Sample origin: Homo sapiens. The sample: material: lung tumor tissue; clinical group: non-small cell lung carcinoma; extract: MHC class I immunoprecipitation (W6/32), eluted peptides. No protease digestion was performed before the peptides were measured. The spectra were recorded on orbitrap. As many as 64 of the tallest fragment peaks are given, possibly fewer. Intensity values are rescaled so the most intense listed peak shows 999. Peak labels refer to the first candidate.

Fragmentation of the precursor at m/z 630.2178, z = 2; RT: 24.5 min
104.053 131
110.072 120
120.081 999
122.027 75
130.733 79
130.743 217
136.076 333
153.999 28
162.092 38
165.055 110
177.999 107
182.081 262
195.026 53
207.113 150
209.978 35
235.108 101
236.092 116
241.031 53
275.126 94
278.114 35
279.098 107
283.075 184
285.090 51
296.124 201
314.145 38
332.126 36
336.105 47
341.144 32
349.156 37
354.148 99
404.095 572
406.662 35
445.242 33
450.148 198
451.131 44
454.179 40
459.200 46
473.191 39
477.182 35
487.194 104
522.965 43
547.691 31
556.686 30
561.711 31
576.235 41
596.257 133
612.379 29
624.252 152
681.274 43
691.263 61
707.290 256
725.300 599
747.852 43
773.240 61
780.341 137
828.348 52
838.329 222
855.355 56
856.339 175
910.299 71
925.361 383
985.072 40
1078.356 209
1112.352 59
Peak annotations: 120.081: F immonium; 725.300: b6; 136.076: Y immonium; 707.290: b6-H2O; 624.252: b5; 207.113: a2; 596.257: a5; 104.053: M immonium; 110.072: H immonium; 487.194: b4; 235.108: b2; 354.148: b6-H2O++; 275.126: HH internal; 122.027: y1; 910.299: y7; 773.240: y6; 1112.352: y9; 285.090: y2; 459.200: a4; 332.126: b3-H2O; 477.182: SDHH internal; 556.686: y9++
Possible sequences: {"FSDHHTM(+15.99)CYC": 0.99}
PTMs: oxidation on M7; Theoretical neutral mass: 1258.4206 Da; Precursor mass error: +0.4 ppm; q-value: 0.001; Protein: von Willebrand factor (VWF, P04275); Location: 722-731; Organism: Homo sapiens; Order not fixed by the main ion series: M7-C8